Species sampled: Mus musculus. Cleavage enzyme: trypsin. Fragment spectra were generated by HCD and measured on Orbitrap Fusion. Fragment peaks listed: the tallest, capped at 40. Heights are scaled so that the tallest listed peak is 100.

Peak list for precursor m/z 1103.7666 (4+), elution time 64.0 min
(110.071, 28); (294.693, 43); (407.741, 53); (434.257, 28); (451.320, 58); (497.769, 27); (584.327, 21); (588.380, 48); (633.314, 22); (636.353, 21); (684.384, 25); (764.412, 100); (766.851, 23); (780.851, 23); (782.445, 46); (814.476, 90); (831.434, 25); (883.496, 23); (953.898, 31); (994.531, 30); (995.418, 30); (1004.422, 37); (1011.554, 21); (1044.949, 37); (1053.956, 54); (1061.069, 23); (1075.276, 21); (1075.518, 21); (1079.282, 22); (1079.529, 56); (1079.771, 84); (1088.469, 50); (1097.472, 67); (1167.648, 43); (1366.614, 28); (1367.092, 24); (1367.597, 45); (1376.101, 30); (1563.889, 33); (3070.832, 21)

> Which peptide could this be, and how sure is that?
(tmtpro)-ETTQPETC(cam)DGHGC(cam)ETVSPSNSATPVSLGVQS(ph)PEHK(tmtpro)
Certainty: 99%

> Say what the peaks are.
451.320 (y1), 588.380 (y2), 294.693 (y2^2), 814.476 (y4), 407.741 (y4^2), 633.314 (y8^2), 831.434 (y12^2), 434.257 (b1), 636.353 (b3), 764.412 (b4), 1366.614 (b9), 780.851 (b11^2), 953.898 (b14^2), 1004.422 (b15^2), 1053.956 (b16^2), 1097.472 (b17^2), 1376.101 (b23^2), 883.496 (y5-98), 1011.554 (y6-98), 1167.648 (y8-98), 584.327 (y8-98^2), 684.384 (y10-98^2), 1563.889 (y12-98), 782.445 (y12-98^2), 1061.069 (y18-98^2), 995.418 (b15-18^2), 1044.949 (b16-18^2), 1088.469 (b17-18^2), 1367.092 (b23-18^2), 110.071 (imm. H), 1367.597 (b23-18^2 13C)

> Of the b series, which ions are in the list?
b1, b3, b4, b9, b11, b14, b15, b16, b17 and b23.